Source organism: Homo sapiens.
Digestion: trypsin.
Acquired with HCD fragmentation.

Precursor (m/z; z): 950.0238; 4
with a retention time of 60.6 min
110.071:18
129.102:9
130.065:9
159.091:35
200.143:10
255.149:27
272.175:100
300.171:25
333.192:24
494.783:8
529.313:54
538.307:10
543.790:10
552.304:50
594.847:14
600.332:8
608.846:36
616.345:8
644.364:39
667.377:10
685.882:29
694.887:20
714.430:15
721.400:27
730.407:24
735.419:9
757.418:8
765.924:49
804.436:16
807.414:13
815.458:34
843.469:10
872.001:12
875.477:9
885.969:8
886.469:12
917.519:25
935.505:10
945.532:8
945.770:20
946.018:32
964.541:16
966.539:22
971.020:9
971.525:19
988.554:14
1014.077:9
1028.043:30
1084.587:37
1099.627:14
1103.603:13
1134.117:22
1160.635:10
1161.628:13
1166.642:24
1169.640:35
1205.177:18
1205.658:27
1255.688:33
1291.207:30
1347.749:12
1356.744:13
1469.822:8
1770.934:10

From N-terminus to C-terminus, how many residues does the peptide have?
The peptide has 34 residues.

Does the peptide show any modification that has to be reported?
No reportable modification.

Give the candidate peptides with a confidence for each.
- WIGPEKGVVHLATAAVLNAVWDLWAKQEGKPVWK (prob. 98%)

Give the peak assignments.
110.071 [imm. H], 129.102 [y1-H2O], 159.091 [imm. W], 272.175 [a2], 300.171 [b2], 333.192 [y2], 529.313 [y4], 543.790 [b10-NH3 2+], 552.304 [b10 2+], 600.332 [b11-NH3 2+], 608.846 [b11 2+], 644.364 [b12 2+], 685.882 [b13-H2O 2+], 694.887 [b13 2+], 714.430 [y6], 721.400 [b14-H2O 2+], 730.407 [b14 2+], 735.419 [y12 2+], 757.418 [b15-NH3 2+], 765.924 [b15 2+], 815.458 [b16 2+], 843.469 [y7], 872.001 [b17 2+], 885.969 [y14 2+], 886.469 [y14 2+ 13C], 935.505 [y15 2+], 945.770 [p-NH3 4+], 946.018 [p-NH3 4+ 13C], 964.541 [b19 2+], 966.539 [b9], 971.020 [y16 2+], 971.525 [y8], 1014.077 [b20 2+], 1028.043 [y17 2+], 1084.587 [y18 2+], 1099.627 [y9], 1103.603 [b10], 1134.117 [y19 2+], 1160.635 [y20-H2O 2+], 1166.642 [y32 3+], 1169.640 [y20 2+], 1255.688 [y22 2+], 1291.207 [y23 2+], 1347.749 [y24 2+], 1356.744 [y11], 1469.822 [y12], 1770.934 [y14]

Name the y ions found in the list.
y2, y4, y6, y7, y8, y9, y11, y12, y14, y15, y16, y17, y18, y19, y20, y22, y23, y24 and y32.

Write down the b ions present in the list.
b2, b9, b10, b11, b12, b13, b14, b15, b16, b17, b19 and b20.